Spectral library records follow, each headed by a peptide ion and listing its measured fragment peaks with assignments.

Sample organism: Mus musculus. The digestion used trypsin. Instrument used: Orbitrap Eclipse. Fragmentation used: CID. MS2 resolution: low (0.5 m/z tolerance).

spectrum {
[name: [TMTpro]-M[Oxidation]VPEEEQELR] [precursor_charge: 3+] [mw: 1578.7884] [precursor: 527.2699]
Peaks
175.09 | 3.7 [y1]
227.02 | 6.5
262.22 | 5.8
288.22 | 6.8 [y2]
324.56 | 7.7
356.27 | 8.6
389.28 | 9.8 [b4 2+]
402.34 | 5.1 [y6 2+]
417.39 | 7.4 [y3]
451.26 | 3.5
452.31 | 18.8 [b1]
453.82 | 16.0 [b5 2+]
485.53 | 19.8
497.09 | 4.2
506.49 | 73.8 [y8-H2O 2+]
509.65 | 3.7
511.47 | 5.3
513.01 | 9.7
515.44 | 100.0 [y8 2+]
518.14 | 13.4 [b6 2+]
545.52 | 16.5 [y4]
550.20 | 4.4
550.78 | 4.3
551.51 | 86.8 [b2]
564.64 | 3.5
619.69 | 4.3
645.20 | 3.9
646.95 | 19.2 [b8 2+]
649.10 | 5.1
664.40 | 3.3
674.46 | 13.8 [y5]
675.58 | 3.1 [y5 iso1]
703.53 | 8.2 [b9 2+]
777.52 | 9.2 [b4]
803.46 | 16.7 [y6]
906.40 | 4.6 [b5]
932.44 | 4.3 [y7]
1011.43 | 3.3
1029.46 | 13.2 [y8]
1030.46 | 3.1 [y8 iso1]
}
Posterior probability: 0.99